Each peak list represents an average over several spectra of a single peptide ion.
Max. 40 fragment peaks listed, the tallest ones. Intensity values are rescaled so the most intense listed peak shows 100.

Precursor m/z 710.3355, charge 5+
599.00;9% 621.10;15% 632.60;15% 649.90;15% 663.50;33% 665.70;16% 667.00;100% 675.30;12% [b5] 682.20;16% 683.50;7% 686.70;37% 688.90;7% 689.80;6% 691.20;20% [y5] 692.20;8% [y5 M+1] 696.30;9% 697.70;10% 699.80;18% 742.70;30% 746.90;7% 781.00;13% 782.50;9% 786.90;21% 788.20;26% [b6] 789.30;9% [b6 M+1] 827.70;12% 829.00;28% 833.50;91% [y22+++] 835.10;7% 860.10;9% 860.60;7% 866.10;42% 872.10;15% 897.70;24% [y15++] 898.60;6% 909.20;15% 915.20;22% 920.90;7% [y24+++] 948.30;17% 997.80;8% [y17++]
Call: AEWC[Carbamidomethyl]QIFDGTDAC[Carbamidomethyl]VTPVLTLEEALHHQHNR (probable)
PTMs: carbamidomethylation on C4 and carbamidomethylation on C13
Calculated monoisotopic mass: 3546.6409 Da
Bond coverage: 6 of 29
Species: Rattus norvegicus

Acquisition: The origin of the sample is Rattus norvegicus. Fragmentation | CID. Fragment m/z values are accurate only to about 0.5.